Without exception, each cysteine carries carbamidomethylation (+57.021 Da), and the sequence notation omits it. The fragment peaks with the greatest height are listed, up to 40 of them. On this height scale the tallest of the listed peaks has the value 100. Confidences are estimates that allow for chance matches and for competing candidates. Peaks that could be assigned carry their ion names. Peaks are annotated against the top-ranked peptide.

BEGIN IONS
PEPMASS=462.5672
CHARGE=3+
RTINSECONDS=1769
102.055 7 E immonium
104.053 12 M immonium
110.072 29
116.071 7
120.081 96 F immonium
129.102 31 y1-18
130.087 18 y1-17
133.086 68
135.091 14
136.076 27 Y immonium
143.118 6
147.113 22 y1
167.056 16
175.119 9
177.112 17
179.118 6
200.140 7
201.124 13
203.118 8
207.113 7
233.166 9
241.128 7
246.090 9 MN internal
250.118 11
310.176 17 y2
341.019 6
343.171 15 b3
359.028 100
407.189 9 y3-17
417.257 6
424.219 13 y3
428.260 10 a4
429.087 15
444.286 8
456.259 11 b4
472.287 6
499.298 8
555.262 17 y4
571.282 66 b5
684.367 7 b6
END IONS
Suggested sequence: REGIDLFMNYK (secure)
PTMs: none
Formula: C62H96N16O18S
Precursor mass error: -0.8 ppm
Share of listed intensity explained: 50%
Protein match: HSP40, subfamily A (PF3D7_1437900, Q8IL88)
Position in protein: 267-277
Measured neutral mass: 1384.680 Da
Stretches of unproven order: R1-G3

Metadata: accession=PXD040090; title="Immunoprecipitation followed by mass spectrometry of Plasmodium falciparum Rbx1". The sample derives from Plasmodium falciparum 3D7. The sample: genotype: episomal PfRbx1-myc expression; treatment: Myc-Trap immunoprecipitation; extract: anti-Myc immunoprecipitate eluate. Proteins were proteolysed with trypsin. The mass spectrometer used was Q Exactive HF, with HCD as the fragmentation method.